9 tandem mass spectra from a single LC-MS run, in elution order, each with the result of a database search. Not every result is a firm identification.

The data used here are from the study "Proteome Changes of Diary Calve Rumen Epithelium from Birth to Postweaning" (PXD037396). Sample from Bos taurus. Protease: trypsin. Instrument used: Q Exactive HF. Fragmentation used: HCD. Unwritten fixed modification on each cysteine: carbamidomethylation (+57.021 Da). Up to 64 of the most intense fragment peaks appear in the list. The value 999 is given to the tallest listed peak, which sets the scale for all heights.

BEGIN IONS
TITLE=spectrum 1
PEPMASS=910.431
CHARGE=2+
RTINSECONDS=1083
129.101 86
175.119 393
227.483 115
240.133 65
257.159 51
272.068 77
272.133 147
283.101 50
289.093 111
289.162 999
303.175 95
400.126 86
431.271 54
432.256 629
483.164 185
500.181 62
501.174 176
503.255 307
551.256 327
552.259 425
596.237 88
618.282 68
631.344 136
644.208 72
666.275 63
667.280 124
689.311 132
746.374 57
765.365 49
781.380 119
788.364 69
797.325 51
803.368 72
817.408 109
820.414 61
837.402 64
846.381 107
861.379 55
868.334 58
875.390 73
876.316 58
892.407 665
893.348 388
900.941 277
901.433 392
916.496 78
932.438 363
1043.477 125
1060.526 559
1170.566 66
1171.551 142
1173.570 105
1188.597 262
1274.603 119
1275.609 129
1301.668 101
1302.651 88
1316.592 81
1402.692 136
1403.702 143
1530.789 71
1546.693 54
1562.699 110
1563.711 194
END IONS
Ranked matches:
- KQCQTLQ(+0.98)GSVADAEQR: 50%
- KQCQ(+0.98)TLQGSVADAEQR: 25%
- anything else: 25%
Positional isomers that this scan does not fully resolve.
Ion assignments (first sequence): 175.119 y1, 240.133 b2-17, 257.159 b2, 303.175 y2, 503.255 y4, 618.282 y5, 689.311 y6, 846.381 y15^2+, 901.433 p-18^2+, 932.438 y9, 1043.477 y10-18, 1275.609 y12, 1563.711 y14

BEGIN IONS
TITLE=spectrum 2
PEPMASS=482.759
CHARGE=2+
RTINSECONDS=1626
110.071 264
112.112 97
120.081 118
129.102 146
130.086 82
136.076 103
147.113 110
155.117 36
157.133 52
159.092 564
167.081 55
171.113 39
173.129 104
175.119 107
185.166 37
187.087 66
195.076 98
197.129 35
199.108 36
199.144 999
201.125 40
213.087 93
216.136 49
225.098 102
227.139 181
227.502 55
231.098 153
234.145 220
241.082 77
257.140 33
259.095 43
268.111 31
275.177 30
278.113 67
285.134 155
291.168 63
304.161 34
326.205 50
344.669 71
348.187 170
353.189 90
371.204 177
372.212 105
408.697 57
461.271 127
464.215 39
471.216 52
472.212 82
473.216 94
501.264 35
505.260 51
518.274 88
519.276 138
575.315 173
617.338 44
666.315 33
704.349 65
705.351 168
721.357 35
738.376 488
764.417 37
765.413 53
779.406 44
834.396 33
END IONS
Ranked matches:
- (+26.02)-SLYNLGGSK: 75%
- anything else: 25%
Ion assignments: 129.102 y1-18, 130.086 y1-17, 136.076 imm. Y, 147.113 y1, 199.144 a2, 216.136 y2-18, 227.139 b2, 234.145 y2, 291.168 y3, 348.187 y4, 461.271 y5, 575.315 y6, 721.357 y7-17, 738.376 y7

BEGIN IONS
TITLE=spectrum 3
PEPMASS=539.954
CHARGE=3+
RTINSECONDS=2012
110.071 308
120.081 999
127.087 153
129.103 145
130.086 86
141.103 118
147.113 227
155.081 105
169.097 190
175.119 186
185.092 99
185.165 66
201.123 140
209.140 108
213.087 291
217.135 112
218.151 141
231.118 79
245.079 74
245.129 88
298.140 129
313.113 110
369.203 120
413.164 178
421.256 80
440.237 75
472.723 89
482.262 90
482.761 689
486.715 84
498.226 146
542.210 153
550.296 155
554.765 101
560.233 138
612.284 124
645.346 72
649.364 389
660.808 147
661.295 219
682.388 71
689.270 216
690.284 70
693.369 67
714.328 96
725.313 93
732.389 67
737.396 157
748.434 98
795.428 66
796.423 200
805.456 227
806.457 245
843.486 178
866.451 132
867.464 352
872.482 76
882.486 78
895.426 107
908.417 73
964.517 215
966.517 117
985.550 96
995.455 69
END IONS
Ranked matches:
- GPPGHWIQVSHVFR picked at isotope +1: 60%
- anything else: 40%
Ion assignments: 110.071 imm. H, 120.081 imm. F, 127.087 a2, 155.081 b2, 175.119 y1, 421.256 y3, 645.346 y5, 872.482 y7, 985.550 y8

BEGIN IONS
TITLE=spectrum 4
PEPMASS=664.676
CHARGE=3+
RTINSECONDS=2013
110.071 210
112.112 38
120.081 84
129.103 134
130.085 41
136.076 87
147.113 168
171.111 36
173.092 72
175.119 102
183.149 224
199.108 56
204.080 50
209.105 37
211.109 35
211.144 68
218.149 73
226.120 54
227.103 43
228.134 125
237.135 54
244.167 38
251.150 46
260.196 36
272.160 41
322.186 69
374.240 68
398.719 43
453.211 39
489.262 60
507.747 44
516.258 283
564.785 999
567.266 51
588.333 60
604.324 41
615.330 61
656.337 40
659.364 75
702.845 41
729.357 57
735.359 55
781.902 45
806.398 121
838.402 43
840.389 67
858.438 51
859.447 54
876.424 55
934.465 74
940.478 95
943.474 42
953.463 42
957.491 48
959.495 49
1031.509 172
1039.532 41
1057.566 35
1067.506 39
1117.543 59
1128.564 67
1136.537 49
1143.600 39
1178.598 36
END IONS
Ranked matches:
- INMAHLCIVGSHAVN(+0.98)GVAK: 99%
PTMs: deamidation on N15
Matched intensity: 30%
Bonds covered: 14 of 18
Organism: Bos taurus
Ion assignments: 110.071 imm. H, 129.103 y1-18, 130.085 y1-17, 147.113 y1, 211.109 b2-17, 218.149 y2, 228.134 b2, 322.186 int AHL, 374.240 y4, 398.719 y8^2+, 489.262 y5, 567.266 b5, 588.333 y6, 659.364 y7, 702.845 b13^2+, 781.902 y15^2+, 838.402 b16^2+, 840.389 b7, 940.478 y10, 953.463 b8, 1178.598 b11-18

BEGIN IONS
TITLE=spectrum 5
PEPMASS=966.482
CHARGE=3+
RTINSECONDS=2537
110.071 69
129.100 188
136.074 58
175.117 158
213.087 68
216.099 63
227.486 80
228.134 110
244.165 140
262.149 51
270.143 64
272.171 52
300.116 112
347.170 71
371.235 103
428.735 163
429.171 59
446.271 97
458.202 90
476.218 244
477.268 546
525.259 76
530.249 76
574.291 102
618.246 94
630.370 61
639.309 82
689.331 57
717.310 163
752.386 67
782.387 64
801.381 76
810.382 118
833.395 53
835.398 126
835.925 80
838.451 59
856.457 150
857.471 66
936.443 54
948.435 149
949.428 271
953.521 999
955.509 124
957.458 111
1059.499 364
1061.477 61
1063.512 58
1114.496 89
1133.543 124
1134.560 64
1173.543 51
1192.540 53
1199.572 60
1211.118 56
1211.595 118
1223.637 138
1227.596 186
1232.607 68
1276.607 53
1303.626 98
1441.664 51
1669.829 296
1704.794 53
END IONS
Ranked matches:
- SMKEPLDAQNIPDSFGNVPPEMKPVR picked at isotope +1: 90%
PTMs: none
Matched intensity: 53%
Bonds covered: 12 of 25
Organism: Bos taurus
Ion assignments: 175.117 y1, 213.087 int PD, 228.134 int NI, 300.116 int PDS, 347.170 b3, 371.235 y3, 428.735 y7^2+, 429.171 int DAQN, 458.202 b4-18, 476.218 b4, 477.268 y8^2+, 618.246 int PDSFGN, 630.370 y5, 639.309 int PLDAQN, 801.381 b7, 838.451 y7-18, 856.457 y7, 953.521 y8, 1114.496 b10, 1199.572 b22^2+, 1211.118 y22^2+, 1223.637 y11, 1227.596 b11, 1303.626 b24-17^2+, 1669.829 y15

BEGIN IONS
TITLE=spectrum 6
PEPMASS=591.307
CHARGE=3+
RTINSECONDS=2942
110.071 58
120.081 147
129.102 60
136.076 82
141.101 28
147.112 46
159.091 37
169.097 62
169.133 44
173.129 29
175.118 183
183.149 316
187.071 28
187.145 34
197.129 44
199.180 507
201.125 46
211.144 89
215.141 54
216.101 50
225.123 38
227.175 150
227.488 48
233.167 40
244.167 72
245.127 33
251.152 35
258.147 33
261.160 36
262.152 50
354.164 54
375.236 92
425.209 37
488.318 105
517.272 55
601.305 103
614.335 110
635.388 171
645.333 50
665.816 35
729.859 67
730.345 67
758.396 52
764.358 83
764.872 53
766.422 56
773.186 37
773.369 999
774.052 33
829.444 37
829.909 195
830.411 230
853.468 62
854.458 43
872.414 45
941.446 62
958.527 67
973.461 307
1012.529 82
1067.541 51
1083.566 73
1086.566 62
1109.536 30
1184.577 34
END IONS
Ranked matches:
- IISQEPAGTSMFLLSR + a sodium ion in place of a proton (+21.982 Da) (site open): 90%
Organism: Bos taurus
Ion assignments: 120.081 imm. F, 141.101 int PA-28, 169.097 int PA, 173.129 int IS-28, 175.118 y1, 199.180 a2, 201.125 int IS, 227.175 b2, 233.167 int FL-28, 245.127 y2-17, 261.160 int FL, 262.152 y2, 375.236 y3, 488.318 y4, 635.388 y5, 665.816 y12^2+, 729.859 y13^2+, 764.358 y14-18^2+, 764.872 y14-17^2+, 766.422 y6, 773.369 y14^2+, 829.909 y15^2+, 830.411 y15^2+ isotope, 853.468 y7

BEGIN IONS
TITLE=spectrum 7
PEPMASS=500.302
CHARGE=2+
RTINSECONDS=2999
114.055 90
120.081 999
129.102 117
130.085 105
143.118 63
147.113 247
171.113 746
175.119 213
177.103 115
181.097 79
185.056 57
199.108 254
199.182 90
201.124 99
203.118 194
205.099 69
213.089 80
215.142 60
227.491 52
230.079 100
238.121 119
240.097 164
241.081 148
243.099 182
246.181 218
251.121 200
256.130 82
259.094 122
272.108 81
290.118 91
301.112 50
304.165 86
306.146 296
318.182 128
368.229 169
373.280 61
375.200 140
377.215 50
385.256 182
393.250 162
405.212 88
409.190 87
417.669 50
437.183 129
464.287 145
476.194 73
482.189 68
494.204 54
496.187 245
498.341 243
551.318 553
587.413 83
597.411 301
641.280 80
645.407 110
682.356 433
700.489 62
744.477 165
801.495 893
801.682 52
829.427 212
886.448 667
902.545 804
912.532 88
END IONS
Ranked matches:
- PTGFVLPIR: 99%
PTMs: none
Matched intensity: 48%
Bonds covered: 7 of 8
Organism: Bos taurus
Specificity: one end was not made by the enzyme
Ion assignments: 120.081 imm. F, 171.113 a2, 175.119 y1, 177.103 int GF-28, 181.097 b2-18, 199.108 b2, 205.099 int GF, 238.121 b3-18, 256.130 b3, 304.165 int GFV, 306.146 int TGF, 368.229 y3-17, 385.256 y3, 405.212 int TGFV, 498.341 y4, 597.411 y5, 744.477 y6, 801.495 y7, 902.545 y8

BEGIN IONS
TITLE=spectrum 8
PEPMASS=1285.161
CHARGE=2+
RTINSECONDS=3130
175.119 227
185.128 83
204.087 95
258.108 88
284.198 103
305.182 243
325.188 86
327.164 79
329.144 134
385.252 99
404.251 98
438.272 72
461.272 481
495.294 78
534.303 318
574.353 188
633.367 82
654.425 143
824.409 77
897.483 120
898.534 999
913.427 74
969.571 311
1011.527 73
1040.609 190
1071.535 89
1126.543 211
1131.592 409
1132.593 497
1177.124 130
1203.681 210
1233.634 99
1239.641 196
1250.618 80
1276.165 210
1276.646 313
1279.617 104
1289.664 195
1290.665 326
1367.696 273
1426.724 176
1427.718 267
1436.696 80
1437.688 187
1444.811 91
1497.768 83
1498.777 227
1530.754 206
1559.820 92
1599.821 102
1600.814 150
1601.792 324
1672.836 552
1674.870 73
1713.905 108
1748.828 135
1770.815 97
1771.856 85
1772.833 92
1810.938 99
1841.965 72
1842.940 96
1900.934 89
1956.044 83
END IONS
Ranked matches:
- AGEAVQLQCLAHGTPPLTFQWSR picked at isotope +2: 65%
- AGEAVQLQ(+0.98)CLAHGTPPLTFQWSR picked at isotope +1: 15%
- AGEAVQ(+0.98)LQCLAHGTPPLTFQWSR picked at isotope +1: 10%
The extra dalton could be deamidation or an isotope peak.
Organism: Bos taurus
Ion assignments (first sequence): 175.119 y1, 258.108 b3, 329.144 b4, 824.409 y6, 1131.592 y9, 1132.593 y9 isotope, 1289.664 y11, 1290.665 y11 isotope, 1426.724 y12, 1427.718 y12 isotope, 1436.696 b14, 1437.688 b14 isotope, 1497.768 y13, 1498.777 y13 isotope

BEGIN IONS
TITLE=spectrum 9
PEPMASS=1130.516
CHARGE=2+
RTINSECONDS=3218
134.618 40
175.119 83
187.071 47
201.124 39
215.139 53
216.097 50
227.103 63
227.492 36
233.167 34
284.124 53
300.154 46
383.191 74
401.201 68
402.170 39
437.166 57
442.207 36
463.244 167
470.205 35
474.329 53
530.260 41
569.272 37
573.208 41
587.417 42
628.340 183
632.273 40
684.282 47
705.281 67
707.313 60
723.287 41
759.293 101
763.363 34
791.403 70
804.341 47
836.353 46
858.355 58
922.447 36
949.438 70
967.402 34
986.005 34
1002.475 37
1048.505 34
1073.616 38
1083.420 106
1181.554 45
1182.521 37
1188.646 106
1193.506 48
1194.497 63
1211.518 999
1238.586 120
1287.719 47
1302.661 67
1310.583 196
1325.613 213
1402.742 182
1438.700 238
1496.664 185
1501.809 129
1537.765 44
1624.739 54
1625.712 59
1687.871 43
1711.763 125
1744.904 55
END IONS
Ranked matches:
- GEITFSQWVPFMEEDCRK picked at isotope +1: 99%
PTMs: only the fixed ones
Matched intensity: 46%
Bonds covered: 12 of 17
Organism: Bos taurus
Ion assignments: 187.071 b2, 215.139 int IT, 216.097 int SQ, 300.154 b3, 383.191 b4-18, 401.201 b4, 463.244 y3, 530.260 b5-18, 707.313 y5, 763.363 b7, 836.353 y6, 949.438 b8, 967.402 y7, 1048.505 b9, 1193.506 y9-18, 1194.497 y9-17, 1211.518 y9, 1310.583 y10, 1496.664 y11, 1624.739 y12, 1711.763 y13